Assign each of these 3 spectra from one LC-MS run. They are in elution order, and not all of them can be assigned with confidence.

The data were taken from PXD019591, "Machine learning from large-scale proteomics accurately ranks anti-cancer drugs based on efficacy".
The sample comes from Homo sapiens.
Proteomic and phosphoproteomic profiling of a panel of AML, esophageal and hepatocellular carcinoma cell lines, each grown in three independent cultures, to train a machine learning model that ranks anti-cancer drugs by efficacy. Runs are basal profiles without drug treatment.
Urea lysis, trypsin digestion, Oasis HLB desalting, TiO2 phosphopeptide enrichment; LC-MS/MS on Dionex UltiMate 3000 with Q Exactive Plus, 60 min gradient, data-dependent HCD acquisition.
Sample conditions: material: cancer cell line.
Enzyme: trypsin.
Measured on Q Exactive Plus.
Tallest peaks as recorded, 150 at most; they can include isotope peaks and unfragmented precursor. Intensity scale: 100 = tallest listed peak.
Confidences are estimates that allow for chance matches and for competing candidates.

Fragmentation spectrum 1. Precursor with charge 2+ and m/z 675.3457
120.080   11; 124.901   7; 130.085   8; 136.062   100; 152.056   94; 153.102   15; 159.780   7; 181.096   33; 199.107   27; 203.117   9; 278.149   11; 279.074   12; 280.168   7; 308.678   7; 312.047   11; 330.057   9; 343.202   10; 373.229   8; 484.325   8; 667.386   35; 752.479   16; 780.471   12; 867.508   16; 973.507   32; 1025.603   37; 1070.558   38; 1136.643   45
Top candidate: RVSPLNLSSVT[Phospho]P - strong
Peak assignments:
- b11-H3PO4, 1136.643
- b6, 667.386
- y2-H3PO4, 199.107
- a7, 752.479
- b8, 867.508
- y2-H2O, 279.074
- b7, 780.471
- b3, 343.202

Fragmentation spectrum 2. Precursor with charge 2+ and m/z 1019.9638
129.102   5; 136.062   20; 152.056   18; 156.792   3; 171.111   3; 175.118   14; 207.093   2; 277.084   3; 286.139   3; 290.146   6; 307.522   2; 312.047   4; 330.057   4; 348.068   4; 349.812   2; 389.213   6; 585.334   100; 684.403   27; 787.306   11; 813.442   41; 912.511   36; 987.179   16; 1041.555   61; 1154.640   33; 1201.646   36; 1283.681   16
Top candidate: AVDS[Phospho]SSEEIEVEVPVVDR - weak; alternatively AVDSS[Phospho]SEEIEVEVPVVDR - very weak; alternatively AVDSSS[Phospho]EEIEVEVPVVDR - very weak
Peak assignments (first sequence):
- y5, 585.334
- y9, 1041.555
- y7, 813.442
- y8, 912.511
- y10, 1154.640
- y6, 684.403
- y11, 1283.681
- y1, 175.118
- b8-H3PO4, 787.306
- y2, 290.146
- y3, 389.213
- b3, 286.139
- b2, 171.111

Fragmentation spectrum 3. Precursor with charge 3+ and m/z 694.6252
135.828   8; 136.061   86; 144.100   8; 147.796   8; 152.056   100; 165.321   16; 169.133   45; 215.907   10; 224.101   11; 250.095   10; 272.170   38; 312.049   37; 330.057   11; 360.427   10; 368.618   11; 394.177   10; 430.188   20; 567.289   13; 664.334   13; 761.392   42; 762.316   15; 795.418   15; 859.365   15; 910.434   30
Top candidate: GSPVSEIGWET[Phospho]PPPES[Phospho]PR - very weak; alternatively GS[Phospho]PVSEIGWETPPPES[Phospho]PR - very weak; alternatively GSPVS[Phospho]EIGWETPPPES[Phospho]PR - very weak
Peak assignments (first sequence):
- y7-H3PO4, 761.392
- y2, 272.170
- y7^2, 430.188
- y6, 762.316
- y7, 859.365
- y6-H3PO4, 664.334
- y5-H3PO4, 567.289
- b3-H2O, 224.101